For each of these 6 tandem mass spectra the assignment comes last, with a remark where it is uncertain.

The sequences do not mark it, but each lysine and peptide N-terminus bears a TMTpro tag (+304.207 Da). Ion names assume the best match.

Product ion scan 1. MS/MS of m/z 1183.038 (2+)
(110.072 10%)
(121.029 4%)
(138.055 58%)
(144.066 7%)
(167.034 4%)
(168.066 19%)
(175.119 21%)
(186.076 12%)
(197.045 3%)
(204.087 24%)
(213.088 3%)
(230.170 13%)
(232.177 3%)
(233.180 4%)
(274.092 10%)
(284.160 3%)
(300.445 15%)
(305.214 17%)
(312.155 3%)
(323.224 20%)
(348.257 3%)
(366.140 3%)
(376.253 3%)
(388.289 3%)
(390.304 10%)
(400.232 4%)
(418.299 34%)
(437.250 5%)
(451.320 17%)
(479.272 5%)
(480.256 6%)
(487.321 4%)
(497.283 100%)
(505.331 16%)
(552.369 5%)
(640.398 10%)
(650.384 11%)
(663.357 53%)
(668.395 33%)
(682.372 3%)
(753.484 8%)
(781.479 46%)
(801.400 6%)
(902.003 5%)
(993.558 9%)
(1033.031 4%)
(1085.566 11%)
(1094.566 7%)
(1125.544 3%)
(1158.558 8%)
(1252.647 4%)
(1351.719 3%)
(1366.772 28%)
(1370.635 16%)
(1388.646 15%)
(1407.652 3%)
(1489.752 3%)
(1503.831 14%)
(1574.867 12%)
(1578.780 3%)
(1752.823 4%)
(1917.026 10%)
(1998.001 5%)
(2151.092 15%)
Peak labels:
* 175.119 = y1+
* 400.232 = y3+
* 497.283 = y4+
* 418.299 = b1+
* 505.331 = b2+
* 668.395 = b3+
* 781.479 = b4+
* 993.558 = b6+
* 479.272 = y4-H2O+
* 480.256 = y4-NH3+
* 663.357 = y6-H3PO4+
* 487.321 = b2-H2O+
* 650.384 = b3-H2O+
* 390.304 = a1+
* 640.398 = a3+
* 753.484 = a4+
* 213.088 = int(PD)
* 305.214 = tag ion
Matches:
  ISYIPDEEVSS[+79.9663]PS[+79.9663]PPQR, very likely, 90%
  ISYIPDEEVS[+79.9663]SPS[+79.9663]PPQR, long shot, 10%
The fragments leave the site open.
PTMs: phosphorylation on S11 and phosphorylation on S13
Formula: C91[13C]7H156N22[15N]2O39P2
Source protein: Insulin-like growth factor 2 mRNA-binding protein 2 (IGF2BP2, Q9Y6M1)

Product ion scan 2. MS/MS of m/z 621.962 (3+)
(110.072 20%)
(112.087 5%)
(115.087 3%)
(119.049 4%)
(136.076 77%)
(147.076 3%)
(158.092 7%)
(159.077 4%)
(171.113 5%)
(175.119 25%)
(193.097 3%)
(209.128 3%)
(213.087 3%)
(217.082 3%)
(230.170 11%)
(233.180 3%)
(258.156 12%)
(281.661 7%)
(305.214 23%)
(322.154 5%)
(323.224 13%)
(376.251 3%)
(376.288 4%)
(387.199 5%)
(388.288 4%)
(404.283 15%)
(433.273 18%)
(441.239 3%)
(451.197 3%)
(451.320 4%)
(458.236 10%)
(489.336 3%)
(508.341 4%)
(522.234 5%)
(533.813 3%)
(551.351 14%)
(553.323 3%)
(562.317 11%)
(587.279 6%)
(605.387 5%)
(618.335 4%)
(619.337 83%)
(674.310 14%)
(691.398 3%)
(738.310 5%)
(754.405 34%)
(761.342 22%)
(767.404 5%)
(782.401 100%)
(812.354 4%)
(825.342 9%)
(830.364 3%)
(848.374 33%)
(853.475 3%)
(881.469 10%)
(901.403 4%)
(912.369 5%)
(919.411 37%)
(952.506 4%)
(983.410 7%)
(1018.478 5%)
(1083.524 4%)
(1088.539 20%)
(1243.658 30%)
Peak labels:
* 175.119 = y1+
* 322.154 = y2+
* 451.197 = y3+
* 522.234 = y4+
* 738.310 = y6+
* 825.342 = y7+
* 912.369 = y8+
* 983.410 = y9+
* 433.273 = b1+
* 562.317 = b2+
* 619.337 = b3+
* 782.401 = b4+
* 881.469 = b5+
* 952.506 = b6+
* 158.092 = y1-NH3+
* 258.156 = y2-CH4SO+
* 387.199 = y3-CH4SO+
* 458.236 = y4-CH4SO+
* 587.279 = y5-CH4SO+
* 674.310 = y6-CH4SO+
* 761.342 = y7-CH4SO+
* 848.374 = y8-CH4SO+
* 919.411 = y9-CH4SO+
* 1018.478 = y10-CH4SO+
* 754.405 = a4+
* 853.475 = a5+
* 159.077 = int(AS)
* 171.113 = int(VA)
* 217.082 = int(SE)
* 112.087 = imm(R-NH3)
* 136.076 = imm(Y)
* 305.214 = tag ion
Matches:
  QEGYVASSSEAEM[+15.9949]R, near certain, 99%
PTMs: oxidation on M13
Formula: C70[13C]7H123N19[15N]2O30S
Source protein: Titin (TTN, Q8WZ42)

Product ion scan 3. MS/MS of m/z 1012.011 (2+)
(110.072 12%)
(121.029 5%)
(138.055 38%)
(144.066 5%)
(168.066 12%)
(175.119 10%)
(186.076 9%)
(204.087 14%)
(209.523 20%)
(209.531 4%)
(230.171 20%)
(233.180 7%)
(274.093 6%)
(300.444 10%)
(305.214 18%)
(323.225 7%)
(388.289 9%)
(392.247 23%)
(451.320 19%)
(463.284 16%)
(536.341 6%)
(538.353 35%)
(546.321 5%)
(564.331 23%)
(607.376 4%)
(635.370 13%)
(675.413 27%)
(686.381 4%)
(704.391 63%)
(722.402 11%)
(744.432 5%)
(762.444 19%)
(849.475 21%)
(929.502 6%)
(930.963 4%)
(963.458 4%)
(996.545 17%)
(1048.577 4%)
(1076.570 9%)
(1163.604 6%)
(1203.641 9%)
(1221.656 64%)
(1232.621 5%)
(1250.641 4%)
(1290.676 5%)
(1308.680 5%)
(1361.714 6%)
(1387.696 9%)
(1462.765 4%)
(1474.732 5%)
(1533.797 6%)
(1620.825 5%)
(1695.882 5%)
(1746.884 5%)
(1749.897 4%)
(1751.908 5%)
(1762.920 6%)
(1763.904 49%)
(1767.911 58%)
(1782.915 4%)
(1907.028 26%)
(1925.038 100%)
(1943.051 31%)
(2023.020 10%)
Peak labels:
* 451.320 = y1+
* 538.353 = y2+
* 675.413 = y3+
* 762.444 = y4+
* 849.475 = y5+
* 996.545 = y6+
* 1221.656 = y8+
* 392.247 = b1+
* 463.284 = b2+
* 564.331 = b3+
* 635.370 = b4+
* 744.432 = y4-H2O+
* 1203.641 = y8-H2O+
* 1290.676 = y9-H3PO4+
* 1361.714 = y10-H3PO4+
* 1462.765 = y11-H3PO4+
* 1533.797 = y12-H3PO4+
* 546.321 = b3-H2O+
* 704.391 = b5-H3PO4+
* 929.502 = b7-H3PO4+
* 1076.570 = b8-H3PO4+
* 1163.604 = b9-H3PO4+
* 1250.641 = b10-H3PO4+
* 1387.696 = b11-H3PO4+
* 1474.732 = b12-H3PO4+
* 536.341 = a3+
* 607.376 = a4+
* 2023.020 = p+
* 110.072 = imm(H)
* 305.214 = tag ion
Matches:
  SATAS[+79.9663]PQFSSHSK, near certain, 99%
PTMs: phosphorylation on S5
Formula: C72[13C]14H138N19[15N]4O30P
Source protein: Sorbin and SH3 domain-containing protein 1 (SORBS1, Q9BX66)

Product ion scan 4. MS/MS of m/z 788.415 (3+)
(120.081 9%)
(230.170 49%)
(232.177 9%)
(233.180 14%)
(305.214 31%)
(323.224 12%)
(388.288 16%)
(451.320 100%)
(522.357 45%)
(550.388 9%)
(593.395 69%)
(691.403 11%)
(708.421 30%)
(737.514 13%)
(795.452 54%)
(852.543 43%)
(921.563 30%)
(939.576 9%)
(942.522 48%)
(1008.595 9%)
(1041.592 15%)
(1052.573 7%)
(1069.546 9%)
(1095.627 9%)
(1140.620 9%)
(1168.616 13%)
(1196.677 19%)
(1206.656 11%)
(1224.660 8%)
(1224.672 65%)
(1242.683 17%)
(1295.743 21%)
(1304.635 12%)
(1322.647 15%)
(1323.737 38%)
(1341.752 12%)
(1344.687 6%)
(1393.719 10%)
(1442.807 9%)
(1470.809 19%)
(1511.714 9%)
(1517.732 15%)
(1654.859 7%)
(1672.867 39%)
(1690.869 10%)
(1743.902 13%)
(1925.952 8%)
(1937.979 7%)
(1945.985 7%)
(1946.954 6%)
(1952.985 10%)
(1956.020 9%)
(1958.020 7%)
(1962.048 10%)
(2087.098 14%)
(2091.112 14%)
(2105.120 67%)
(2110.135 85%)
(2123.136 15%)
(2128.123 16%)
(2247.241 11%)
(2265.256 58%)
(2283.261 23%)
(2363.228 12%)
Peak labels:
* 451.320 = y1+
* 522.357 = y2+
* 593.395 = y3+
* 708.421 = y4+
* 795.452 = y5+
* 942.522 = y6+
* 1041.592 = y7+
* 737.514 = b1+
* 852.543 = b2+
* 939.576 = b3+
* 1322.647 = b6+
* 921.563 = b3-H2O+
* 1008.595 = b4-H3PO4+
* 1095.627 = b5-H3PO4+
* 1224.672 = b6-H3PO4+
* 1304.635 = b6-H2O+
* 1323.737 = b7-H3PO4+
* 1470.809 = b8-H3PO4+
* 1672.867 = b10-H3PO4+
* 1743.902 = b11-H3PO4+
* 2363.228 = p+
* 120.081 = imm(F)
* 305.214 = tag ion
Matches:
  KDSS[+79.9663]SEVFSDAAK, likely, 70%
  KDSSS[+79.9663]EVFSDAAK, long shot, 15%
  KDS[+79.9663]SSEVFSDAAK, long shot, 15%
The fragments leave the site open.
Source protein: Rho GTPase-activating protein 21 (ARHGAP21, Q5T5U3)

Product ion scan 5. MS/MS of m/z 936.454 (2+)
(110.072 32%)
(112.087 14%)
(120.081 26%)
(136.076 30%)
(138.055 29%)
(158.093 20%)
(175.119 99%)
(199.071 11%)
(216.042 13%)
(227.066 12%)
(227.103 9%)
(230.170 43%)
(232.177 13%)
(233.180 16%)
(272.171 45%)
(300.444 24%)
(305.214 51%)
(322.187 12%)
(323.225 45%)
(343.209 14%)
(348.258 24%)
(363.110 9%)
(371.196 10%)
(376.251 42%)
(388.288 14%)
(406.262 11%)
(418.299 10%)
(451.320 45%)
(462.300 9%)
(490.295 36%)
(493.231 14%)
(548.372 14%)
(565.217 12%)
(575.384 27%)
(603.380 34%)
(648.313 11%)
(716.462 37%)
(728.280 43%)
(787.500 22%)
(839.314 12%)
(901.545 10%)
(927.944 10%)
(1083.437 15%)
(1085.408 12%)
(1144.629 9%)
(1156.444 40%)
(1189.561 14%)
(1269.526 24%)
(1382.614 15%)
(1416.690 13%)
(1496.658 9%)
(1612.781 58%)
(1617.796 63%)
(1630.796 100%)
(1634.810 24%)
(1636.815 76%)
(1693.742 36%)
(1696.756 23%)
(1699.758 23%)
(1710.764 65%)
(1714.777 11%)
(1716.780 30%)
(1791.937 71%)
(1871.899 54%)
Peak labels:
* 175.119 = y1+
* 322.187 = y2+
* 565.217 = y3+
* 728.280 = y4+
* 1085.408 = y7+
* 1156.444 = y8+
* 1269.526 = y9+
* 1382.614 = y10+
* 1496.658 = y11+
* 376.251 = b1+
* 490.295 = b2+
* 603.380 = b3+
* 716.462 = b4+
* 787.500 = b5+
* 901.545 = b6+
* 1144.629 = b8+
* 158.093 = y1-NH3+
* 839.314 = y5-H2O+
* 348.258 = a1+
* 462.300 = a2+
* 575.384 = a3+
* 927.944 = p-NH3++
* 1871.899 = p+
* 112.087 = imm(R-NH3)
* 120.081 = imm(F)
* 136.076 = imm(Y)
* 216.042 = imm(Y(ph))
* 305.214 = tag ion
Matches:
  ANLLANNEYY[+79.9663]FR, very likely, 95%
  ANLLANNEY[+79.9663]YFR, long shot, 5%
The fragments leave the site open.
PTMs: phosphorylation on Y10
Formula: C76[13C]7H124N19[15N]2O26P
Source protein: Titin (TTN, Q8WZ42)

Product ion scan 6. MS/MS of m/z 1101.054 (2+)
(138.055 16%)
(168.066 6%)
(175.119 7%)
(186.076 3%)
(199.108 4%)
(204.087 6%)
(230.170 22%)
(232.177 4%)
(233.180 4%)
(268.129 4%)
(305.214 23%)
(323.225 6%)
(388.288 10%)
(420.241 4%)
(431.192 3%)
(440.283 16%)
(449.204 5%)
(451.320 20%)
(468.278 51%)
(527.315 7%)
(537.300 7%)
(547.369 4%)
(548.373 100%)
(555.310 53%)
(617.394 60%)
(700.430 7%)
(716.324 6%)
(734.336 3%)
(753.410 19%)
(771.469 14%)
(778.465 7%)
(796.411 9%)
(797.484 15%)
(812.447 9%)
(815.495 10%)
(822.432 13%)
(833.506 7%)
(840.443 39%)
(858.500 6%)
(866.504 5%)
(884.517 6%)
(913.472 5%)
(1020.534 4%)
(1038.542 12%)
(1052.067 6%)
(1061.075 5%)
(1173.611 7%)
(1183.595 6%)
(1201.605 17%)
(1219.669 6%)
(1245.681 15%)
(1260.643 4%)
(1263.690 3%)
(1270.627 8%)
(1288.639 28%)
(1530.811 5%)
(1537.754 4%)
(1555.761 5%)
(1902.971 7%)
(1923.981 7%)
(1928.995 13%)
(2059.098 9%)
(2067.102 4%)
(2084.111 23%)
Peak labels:
* 451.320 = y1+
* 548.373 = y2+
* 913.472 = y5+
* 468.278 = b1+
* 555.310 = b2+
* 753.410 = b4+
* 840.443 = b5+
* 1038.542 = b7+
* 1201.605 = b8+
* 1288.639 = b9+
* 617.394 = y3-H3PO4+
* 815.495 = y5-H3PO4+
* 1263.690 = y9-H3PO4+
* 537.300 = b2-H2O+
* 822.432 = b5-H2O+
* 1020.534 = b7-H2O+
* 1183.595 = b8-H2O+
* 1270.627 = b9-H2O+
* 1555.761 = b12-H3PO4+
* 440.283 = a1+
* 527.315 = a2+
* 812.447 = a5+
* 1173.611 = a8+
* 1260.643 = a9+
* 1052.067 = p-H3PO4++
* 199.108 = int(PT)
* 449.204 = int(SPTY)
* 305.214 = tag ion
Matches:
  YSPTSPTYSPTS[+79.9663]PK, near certain, 98%
PTMs: phosphorylation on S12
Formula: C84[13C]14H152N17[15N]4O33P
Source protein: DNA-directed RNA polymerase II subunit RPB1 (POLR2A, P24928)

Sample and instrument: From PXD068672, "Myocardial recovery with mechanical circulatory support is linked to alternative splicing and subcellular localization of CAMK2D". This sample is of Homo sapiens origin. The study looks for molecular signatures of myocardial recovery after left ventricular assist device (LVAD) support in heart failure. Paired pre- and post-LVAD left ventricular samples from responders and non-responders, plus non-failing control hearts, were profiled by TMTpro quantitative proteomics and phosphoproteomics. SP3 digestion with Lys-C/trypsin, serial TiO2 then Fe-NTA phosphopeptide enrichment, TMTpro labelling, high-pH reversed-phase fractionation into 12 fractions, nanoLC C18 on Q Exactive HF-X, MS2 by HCD. The proteins had been digested by trypsin. Instrument | Q Exactive HF-X. Peaks come from MaxQuant's processed lists, in which most multiply charged fragments are given as 1+.